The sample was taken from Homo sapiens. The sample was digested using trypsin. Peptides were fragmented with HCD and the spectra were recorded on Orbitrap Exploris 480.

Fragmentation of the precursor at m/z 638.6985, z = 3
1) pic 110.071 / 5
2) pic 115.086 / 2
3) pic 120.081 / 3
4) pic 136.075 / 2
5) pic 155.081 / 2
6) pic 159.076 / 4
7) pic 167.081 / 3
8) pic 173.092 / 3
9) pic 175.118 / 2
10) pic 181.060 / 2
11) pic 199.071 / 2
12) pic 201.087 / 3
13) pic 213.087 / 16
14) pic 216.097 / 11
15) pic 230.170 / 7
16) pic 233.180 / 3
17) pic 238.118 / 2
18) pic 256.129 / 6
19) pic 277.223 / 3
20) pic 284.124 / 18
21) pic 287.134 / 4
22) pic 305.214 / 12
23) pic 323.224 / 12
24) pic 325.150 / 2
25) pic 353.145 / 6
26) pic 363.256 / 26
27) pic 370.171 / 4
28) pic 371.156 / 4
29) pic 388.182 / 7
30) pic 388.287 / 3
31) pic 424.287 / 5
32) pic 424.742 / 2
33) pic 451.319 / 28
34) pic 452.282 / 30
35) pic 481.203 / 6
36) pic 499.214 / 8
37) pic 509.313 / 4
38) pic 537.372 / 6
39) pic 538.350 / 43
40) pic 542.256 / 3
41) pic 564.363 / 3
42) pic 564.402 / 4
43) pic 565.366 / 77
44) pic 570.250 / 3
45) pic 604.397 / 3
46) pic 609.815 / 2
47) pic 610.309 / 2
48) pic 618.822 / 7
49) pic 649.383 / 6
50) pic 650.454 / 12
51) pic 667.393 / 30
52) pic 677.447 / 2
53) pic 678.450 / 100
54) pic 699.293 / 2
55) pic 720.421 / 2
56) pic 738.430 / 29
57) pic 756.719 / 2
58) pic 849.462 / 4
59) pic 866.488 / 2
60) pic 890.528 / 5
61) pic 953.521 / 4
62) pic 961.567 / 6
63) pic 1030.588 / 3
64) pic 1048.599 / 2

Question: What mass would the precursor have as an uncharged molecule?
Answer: 1913.074 Da, obtained as 3 × (m/z − 1.00728).

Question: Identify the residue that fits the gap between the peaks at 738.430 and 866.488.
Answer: The interval measures 128.058 and matches glutamine (Q), residue mass 128.059.

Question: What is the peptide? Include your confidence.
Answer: (tmtpro)-FLIPN(deam)ASQAESK(tmtpro)
Confidence: very likely

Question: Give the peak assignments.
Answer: b3 = 678.450, b2 = 565.366, y2 = 538.350, b1 = 452.282, y3 = 667.393, y4 = 738.430, y1 = 451.319, internal PN(deam)A = 284.124, internal PN(deam) = 213.087, a3 = 650.454, intact tag = 305.214, internal SQ = 216.097, internal PN(deam)ASQ = 499.214, y9^2+ = 618.822, b6 = 961.567, a2 = 537.372, y3-H2O = 649.383, b5 = 890.528, a1 = 424.287, internal ASQ = 287.134, internal PN(deam)AS = 371.156, y6 = 953.521, internal AS = 159.076, y5-NH3 = 849.462, internal PN(deam)ASQA = 570.250, imm F = 120.081, internal AE-CO = 173.092, b7-H2O = 1030.588, internal AE = 201.087, b7 = 1048.599, y5 = 866.488, y9-NH3^2+ = 610.309, y5-H2O^2+ = 424.742, y9-H2O^2+ = 609.815, y4-H2O = 720.421